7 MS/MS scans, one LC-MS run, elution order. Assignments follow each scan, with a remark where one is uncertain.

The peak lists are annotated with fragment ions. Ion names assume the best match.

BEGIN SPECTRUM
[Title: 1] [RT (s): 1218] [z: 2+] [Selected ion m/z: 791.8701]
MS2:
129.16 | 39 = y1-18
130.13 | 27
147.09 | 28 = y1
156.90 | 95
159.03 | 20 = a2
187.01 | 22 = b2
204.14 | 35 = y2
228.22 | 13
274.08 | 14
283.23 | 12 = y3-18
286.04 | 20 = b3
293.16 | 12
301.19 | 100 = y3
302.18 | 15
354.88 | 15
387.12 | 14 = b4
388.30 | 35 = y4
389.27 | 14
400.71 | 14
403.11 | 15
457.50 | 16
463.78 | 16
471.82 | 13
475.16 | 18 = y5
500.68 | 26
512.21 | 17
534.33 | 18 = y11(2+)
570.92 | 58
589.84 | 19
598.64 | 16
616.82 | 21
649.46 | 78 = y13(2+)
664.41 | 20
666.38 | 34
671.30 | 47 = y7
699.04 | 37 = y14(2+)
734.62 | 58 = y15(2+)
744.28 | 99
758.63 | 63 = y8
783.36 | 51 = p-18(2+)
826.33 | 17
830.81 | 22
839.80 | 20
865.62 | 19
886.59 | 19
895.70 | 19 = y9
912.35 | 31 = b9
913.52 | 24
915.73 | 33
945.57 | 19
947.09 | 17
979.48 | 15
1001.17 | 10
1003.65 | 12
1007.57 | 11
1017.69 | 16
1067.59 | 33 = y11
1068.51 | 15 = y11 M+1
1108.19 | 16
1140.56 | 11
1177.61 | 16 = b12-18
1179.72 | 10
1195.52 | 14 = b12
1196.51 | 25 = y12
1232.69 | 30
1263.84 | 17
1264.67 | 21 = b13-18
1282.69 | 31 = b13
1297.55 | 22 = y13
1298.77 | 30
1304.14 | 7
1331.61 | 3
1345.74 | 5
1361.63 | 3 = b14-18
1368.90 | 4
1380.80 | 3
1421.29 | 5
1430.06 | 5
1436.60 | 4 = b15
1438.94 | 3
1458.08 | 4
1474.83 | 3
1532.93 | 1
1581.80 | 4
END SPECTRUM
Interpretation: DAVTEGN[Deamidated]HSPVSSPGK (good, 95%)
Molecular formula: C65H103N19O27
Error: -0.9 ppm
Source protein: A-kinase anchor protein SPHKAP (Sphkap, Q6NSW3)

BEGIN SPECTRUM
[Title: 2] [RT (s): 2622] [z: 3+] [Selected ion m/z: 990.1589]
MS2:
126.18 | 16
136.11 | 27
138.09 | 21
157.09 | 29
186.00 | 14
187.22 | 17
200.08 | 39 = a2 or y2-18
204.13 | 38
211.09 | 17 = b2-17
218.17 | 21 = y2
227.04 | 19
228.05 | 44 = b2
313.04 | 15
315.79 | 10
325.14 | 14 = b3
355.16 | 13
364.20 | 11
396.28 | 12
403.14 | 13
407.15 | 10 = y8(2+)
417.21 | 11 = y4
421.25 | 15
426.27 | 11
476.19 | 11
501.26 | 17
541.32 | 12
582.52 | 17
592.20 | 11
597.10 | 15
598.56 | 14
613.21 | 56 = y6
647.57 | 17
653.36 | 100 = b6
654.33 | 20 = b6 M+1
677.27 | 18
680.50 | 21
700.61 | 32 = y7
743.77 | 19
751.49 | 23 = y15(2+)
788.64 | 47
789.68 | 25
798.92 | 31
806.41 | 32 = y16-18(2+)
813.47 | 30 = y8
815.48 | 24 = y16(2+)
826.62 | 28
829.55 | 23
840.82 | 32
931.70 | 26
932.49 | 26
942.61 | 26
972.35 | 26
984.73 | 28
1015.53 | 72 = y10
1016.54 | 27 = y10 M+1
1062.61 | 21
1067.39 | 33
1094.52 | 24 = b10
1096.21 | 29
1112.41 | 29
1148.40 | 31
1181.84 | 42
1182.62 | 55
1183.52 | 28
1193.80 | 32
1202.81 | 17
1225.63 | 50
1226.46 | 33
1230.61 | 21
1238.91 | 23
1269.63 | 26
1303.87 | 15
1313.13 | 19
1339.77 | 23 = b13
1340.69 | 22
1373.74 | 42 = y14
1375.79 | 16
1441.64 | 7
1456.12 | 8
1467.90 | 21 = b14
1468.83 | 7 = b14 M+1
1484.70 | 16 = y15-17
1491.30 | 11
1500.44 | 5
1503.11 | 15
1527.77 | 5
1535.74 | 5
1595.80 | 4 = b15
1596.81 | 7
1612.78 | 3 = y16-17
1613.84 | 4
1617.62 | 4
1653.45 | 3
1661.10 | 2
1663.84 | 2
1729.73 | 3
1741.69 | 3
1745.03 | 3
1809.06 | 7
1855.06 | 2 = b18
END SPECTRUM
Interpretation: ARPSQLPEQSSSAQQN[Deamidated]GSVSDISPVQAAK (tentative, 55%); ARPSQ[Deamidated]LPEQSSSAQQNGSVSDISPVQAAK (speculative, 35%)
Same sequence; the site is what is uncertain.
Source protein: Kinesin-like protein KIF2A (Kif2a, P28740)

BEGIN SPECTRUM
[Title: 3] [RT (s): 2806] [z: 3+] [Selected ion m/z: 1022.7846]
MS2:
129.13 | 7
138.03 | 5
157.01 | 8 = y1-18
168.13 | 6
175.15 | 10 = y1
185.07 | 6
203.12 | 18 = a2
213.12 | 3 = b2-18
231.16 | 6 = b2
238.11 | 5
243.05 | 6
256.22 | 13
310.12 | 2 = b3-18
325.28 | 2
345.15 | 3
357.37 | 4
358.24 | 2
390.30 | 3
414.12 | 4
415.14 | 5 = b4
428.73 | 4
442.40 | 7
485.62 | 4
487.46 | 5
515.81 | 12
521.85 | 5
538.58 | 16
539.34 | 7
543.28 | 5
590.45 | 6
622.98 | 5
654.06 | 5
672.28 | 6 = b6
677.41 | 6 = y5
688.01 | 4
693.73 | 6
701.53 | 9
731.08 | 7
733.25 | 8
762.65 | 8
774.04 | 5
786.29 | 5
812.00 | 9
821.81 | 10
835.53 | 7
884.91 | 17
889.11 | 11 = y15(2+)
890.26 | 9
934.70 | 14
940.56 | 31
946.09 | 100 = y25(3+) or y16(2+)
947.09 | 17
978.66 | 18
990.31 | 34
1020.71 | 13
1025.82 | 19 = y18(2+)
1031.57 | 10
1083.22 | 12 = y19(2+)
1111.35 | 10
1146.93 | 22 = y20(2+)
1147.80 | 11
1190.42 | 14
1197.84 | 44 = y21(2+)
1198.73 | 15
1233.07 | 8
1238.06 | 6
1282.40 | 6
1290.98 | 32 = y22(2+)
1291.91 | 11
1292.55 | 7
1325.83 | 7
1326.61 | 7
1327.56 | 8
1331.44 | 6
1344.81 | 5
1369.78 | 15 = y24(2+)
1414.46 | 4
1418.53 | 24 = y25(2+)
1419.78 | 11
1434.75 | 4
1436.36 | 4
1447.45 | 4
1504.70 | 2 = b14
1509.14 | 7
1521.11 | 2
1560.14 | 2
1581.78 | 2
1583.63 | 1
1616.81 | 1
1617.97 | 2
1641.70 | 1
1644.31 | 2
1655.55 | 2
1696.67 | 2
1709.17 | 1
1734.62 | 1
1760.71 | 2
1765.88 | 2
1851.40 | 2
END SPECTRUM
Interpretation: TEPSAWTQDTGDTNANGKDWGRNWSDR as its M+1 isotope (fair, 70%); TEPSAWTQDTGDTNAN[Deamidated]GKDWGRNWSDR (speculative, 20%)
A deamidated peptide is hard to tell from a heavier isotope of the unmodified one.
Source protein: Protein LYRIC (Mtdh, Q80WJ7)

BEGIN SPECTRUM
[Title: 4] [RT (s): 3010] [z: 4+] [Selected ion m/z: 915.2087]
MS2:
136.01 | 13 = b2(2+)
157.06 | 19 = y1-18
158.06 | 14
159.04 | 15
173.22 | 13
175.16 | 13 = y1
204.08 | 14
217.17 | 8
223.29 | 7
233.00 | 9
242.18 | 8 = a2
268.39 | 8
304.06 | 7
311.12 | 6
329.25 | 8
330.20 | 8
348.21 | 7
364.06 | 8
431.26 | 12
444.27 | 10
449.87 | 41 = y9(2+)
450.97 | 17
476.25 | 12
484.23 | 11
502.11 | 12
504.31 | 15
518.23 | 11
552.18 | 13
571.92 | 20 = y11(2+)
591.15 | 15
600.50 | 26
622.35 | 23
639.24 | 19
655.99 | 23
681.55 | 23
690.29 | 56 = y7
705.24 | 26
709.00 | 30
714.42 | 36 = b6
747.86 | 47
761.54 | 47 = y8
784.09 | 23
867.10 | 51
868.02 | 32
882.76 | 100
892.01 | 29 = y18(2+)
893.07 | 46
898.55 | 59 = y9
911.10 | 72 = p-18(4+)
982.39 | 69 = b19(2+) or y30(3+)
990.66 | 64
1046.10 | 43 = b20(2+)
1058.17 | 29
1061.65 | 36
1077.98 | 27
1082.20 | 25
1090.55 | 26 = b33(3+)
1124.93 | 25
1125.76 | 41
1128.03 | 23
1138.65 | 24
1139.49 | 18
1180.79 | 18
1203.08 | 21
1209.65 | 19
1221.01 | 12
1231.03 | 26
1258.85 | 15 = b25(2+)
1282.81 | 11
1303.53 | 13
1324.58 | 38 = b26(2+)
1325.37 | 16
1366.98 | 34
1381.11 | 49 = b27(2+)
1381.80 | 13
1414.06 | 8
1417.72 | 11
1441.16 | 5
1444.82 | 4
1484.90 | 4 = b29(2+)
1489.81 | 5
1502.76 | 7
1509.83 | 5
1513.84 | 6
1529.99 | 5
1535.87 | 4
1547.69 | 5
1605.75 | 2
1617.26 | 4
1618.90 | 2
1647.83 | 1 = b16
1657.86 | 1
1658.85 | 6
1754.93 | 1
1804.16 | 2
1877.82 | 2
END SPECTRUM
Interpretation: RLEAEN[Deamidated]GPTPSPGRSPLDSQASPGLMLHAGAATSQR (tentative, 40%)

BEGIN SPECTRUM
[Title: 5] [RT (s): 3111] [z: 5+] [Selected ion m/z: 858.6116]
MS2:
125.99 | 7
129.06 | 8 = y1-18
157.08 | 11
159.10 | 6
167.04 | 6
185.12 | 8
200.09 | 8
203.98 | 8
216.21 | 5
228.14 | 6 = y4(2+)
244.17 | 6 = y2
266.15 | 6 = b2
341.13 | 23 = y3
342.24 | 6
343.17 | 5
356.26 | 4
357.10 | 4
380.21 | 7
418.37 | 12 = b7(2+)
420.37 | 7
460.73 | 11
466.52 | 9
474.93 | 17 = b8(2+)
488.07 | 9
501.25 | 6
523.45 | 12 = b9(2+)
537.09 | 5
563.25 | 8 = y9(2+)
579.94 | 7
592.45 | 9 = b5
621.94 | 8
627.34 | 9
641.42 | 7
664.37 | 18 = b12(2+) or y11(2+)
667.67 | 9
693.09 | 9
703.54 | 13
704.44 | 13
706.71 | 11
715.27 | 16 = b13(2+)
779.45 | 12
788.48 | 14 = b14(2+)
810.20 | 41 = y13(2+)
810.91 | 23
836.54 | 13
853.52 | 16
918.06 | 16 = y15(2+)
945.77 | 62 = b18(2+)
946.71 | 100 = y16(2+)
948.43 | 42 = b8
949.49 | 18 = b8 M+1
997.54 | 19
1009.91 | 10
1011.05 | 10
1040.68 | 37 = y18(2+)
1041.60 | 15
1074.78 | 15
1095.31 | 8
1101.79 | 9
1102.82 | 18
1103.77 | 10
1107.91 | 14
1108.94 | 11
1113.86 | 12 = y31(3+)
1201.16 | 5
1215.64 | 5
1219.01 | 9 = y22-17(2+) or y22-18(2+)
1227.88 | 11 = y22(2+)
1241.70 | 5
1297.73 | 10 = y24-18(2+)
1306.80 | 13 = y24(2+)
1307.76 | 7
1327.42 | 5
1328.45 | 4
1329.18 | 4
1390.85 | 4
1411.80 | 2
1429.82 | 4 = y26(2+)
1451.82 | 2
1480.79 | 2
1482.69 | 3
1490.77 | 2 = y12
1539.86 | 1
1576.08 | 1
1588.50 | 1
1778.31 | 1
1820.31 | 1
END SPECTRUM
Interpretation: KHQVVQDLPPANTFVGTGDTTSTGSEQYSDYSYRTNPPK as its M+3 isotope (fair, 70%); KHQVVQDLPPANTFVGTGDTTSTGSEQ[Deamidated]YSDYSYRTNPPK as its M+2 isotope (speculative, 10%); KHQVVQDLPPAN[Deamidated]TFVGTGDTTSTGSEQYSDYSYRTNPPK as its M+2 isotope (speculative, 5%)
A deamidated peptide is hard to tell from a heavier isotope of the unmodified one.
Source protein: Protocadherin 1 (Pcdh1, F7BJK1)

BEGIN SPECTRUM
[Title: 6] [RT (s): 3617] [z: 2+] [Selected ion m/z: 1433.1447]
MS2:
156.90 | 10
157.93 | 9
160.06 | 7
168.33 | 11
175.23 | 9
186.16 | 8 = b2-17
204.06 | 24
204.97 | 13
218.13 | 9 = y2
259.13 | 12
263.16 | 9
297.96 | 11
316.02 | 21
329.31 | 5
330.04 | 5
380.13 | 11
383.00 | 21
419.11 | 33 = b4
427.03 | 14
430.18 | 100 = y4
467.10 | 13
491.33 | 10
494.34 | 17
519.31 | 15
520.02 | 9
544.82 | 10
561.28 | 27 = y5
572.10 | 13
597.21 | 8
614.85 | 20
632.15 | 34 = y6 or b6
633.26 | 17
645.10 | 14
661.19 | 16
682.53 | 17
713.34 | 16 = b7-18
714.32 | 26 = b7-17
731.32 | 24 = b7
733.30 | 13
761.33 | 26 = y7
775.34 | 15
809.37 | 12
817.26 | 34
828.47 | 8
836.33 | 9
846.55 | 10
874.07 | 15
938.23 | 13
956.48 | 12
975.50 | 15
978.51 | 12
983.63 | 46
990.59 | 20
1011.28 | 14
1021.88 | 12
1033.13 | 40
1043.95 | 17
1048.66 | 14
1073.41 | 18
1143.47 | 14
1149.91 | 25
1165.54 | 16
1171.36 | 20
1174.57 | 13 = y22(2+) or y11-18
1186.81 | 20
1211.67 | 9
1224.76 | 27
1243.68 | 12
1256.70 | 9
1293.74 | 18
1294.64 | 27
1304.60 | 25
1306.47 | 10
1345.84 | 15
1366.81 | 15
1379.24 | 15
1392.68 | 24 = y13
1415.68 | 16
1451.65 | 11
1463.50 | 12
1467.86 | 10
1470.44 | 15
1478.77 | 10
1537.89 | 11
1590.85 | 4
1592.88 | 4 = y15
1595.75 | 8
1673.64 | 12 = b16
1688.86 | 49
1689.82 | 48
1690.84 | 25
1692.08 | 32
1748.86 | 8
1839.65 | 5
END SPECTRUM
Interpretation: AMTDVNVTDTQPQ[Deamidated]AVTSDQTEAMPDAK (tentative, 45%); AMTDVNVTDTQPQAVTSDQTEAMPDAK as its M+1 isotope (speculative, 30%); AMTDVNVTDTQ[Deamidated]PQAVTSDQTEAMPDAK (speculative, 10%)
A deamidated peptide is hard to tell from a heavier isotope of the unmodified one.
Source protein: Armadillo repeat containing, X-linked 4 (Armcx4, E9PWM3)

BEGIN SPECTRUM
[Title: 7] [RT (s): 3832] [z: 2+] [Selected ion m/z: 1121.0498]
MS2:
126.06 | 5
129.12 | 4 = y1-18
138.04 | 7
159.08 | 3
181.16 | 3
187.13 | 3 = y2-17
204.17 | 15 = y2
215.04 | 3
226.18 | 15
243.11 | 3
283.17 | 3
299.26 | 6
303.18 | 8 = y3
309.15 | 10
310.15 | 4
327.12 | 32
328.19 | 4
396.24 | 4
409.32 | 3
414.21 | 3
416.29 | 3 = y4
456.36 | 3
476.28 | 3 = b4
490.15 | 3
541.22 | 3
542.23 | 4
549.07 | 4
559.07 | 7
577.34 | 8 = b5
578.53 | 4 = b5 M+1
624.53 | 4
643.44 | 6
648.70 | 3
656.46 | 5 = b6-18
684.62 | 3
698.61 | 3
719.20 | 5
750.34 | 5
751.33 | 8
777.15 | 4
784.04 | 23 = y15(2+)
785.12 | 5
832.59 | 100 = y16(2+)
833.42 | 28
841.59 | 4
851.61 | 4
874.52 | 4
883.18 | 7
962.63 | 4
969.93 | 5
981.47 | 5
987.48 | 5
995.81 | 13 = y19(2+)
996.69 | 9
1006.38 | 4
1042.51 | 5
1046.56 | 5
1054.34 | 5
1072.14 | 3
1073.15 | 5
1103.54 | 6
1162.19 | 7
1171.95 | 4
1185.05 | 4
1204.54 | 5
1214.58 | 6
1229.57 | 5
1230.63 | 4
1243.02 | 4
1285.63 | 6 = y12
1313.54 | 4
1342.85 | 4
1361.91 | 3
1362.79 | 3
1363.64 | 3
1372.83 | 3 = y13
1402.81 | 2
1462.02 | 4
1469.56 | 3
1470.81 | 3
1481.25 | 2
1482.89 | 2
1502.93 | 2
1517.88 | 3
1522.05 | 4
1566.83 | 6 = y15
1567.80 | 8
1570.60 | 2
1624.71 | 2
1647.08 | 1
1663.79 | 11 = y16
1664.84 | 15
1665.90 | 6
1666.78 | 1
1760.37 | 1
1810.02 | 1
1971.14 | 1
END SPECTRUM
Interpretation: SYPQTPPPSPSVDEPNMLVGK as its M+1 isotope (firm, 99%)
Molecular formula: C99H154N24O33S
Source protein: Vacuolar protein sorting 13D (Vps13d, B1ART2)

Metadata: Biological source: Mus musculus. Experimental condition: strain: Swiss; material: brain synaptic membrane fraction; time: postnatal day 15. Proteins were cut into peptides with trypsin. Fragmentation: HCD; instrument: Orbitrap Fusion. MS2 resolution: low (0.5 m/z tolerance).